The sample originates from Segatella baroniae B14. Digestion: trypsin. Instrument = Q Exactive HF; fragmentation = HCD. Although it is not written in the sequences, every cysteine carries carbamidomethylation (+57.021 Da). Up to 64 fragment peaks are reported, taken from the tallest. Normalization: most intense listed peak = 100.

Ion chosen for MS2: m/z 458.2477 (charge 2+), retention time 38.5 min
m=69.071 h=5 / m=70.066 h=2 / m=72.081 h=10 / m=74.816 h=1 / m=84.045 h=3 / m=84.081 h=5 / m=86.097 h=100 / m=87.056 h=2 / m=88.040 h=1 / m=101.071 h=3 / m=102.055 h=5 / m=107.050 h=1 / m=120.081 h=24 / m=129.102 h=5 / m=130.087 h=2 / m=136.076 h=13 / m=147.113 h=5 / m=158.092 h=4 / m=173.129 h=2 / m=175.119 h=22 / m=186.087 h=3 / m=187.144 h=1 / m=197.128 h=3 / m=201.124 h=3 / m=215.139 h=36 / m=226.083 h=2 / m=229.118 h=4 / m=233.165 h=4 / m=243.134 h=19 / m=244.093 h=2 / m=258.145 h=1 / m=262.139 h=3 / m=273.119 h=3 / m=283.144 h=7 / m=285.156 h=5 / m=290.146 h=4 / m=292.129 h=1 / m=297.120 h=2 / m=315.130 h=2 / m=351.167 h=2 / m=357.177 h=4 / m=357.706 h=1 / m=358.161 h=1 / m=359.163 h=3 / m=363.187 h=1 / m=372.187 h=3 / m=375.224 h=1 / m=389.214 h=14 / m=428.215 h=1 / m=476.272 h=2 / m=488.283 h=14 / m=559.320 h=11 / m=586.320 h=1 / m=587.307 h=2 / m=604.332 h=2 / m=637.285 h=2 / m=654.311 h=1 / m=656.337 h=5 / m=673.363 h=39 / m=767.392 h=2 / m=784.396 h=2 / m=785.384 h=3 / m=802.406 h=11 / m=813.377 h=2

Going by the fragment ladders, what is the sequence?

The precursor m/z of 458.2477 at charge 2+ translates to a neutral mass of 914.481 Da.

y series read C-terminus first; origin at water plus a proton (19.018):
y1 175.119: +156.101 = R
y2 290.146: +115.027 = D
y3 389.214: +99.068 = V
y4 488.283: +99.069 = V
y5 559.320: +71.037 = A
y6 673.363: +114.043 = N
y7 802.406: +129.043 = E
Step from the last y ion to MH+: 113.08 = L/I

b-ion ladder, read starting at the N-terminus, from a single proton (1.007):
b2 243.134: +242.127 = possibly E + L/I, or K + N
b3 357.177: +114.043 = N
b4 428.215: +71.038 = A

The peptide matched here is IENAVVDR; its mass is calculated as 914.482 Da. The mass differences alone cannot distinguish L from I.

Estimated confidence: very strong
Peak assignments: 72.081 is imm. V, 84.045 is imm. E-H2O, 86.097 is imm. L/I, 87.056 is imm. N, 88.040 is imm. D, 102.055 is imm. E, 158.092 is y1-NH3, 175.119 is y1, 186.087 is int(NA), 215.139 is a2, 226.083 is int(EN-H2O), 243.134 is b2, 244.093 is int(EN), 273.119 is y2-NH3, 285.156 is int(NAV), 290.146 is y2, 297.120 is int(ENA-H2O), 315.130 is int(ENA), 357.177 is b3, 372.187 is y3-NH3, 389.214 is y3, 428.215 is b4, 488.283 is y4, 559.320 is y5, 656.337 is y6-NH3, 673.363 is y6, 784.396 is y7-H2O, 785.384 is y7-NH3, 802.406 is y7